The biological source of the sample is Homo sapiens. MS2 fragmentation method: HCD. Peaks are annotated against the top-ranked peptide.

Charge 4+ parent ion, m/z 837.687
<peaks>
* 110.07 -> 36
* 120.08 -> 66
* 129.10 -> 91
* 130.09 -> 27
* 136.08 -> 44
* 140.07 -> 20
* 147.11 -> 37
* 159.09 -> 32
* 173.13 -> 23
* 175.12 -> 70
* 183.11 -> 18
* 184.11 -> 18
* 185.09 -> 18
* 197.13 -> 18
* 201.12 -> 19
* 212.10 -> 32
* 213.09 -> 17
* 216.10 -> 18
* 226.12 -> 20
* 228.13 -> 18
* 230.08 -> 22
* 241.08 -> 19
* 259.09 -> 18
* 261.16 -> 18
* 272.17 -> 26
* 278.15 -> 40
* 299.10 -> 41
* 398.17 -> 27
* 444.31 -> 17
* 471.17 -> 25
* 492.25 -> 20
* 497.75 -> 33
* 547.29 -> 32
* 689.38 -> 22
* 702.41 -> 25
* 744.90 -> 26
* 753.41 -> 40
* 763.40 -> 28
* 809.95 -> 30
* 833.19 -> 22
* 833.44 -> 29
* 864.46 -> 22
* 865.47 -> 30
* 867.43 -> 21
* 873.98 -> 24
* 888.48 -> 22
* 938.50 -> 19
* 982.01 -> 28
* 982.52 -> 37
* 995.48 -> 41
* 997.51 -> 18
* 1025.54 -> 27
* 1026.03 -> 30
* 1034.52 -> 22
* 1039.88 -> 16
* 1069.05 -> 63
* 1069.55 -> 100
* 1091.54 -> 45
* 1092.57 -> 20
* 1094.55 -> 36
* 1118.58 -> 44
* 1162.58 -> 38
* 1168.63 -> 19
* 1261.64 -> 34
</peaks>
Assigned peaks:
1069.55 → y18^2+i
175.12 → y1
1069.05 → y18^2
136.08 → immonium Y
1118.58 → y19^2
995.48 → b8-18
753.41 → y12^2
982.52 → y16^2+i
1094.55 → b9-18
865.47 → y14-17^2
809.95 → y13^2
833.44 → precursor-17^4
982.01 → y16^2
1025.54 → y17^2
744.90 → y12-17^2
873.98 → y14^2
689.38 → y11^2
833.19 → precursor-18^4
864.46 → y22^3
867.43 → b7-18
492.25 → int(LQSY)
938.50 → y15^2
444.31 → y3
Top hit: [Acetyl]-QTEELNKQVVSSSEQLQSYQAEIIELRR
Certainty: 0.75
Also possible: QTEELNK[Acetyl]QVVSSSEQLQSYQAEIIELRR (0.10)
The site of the modification is ambiguous.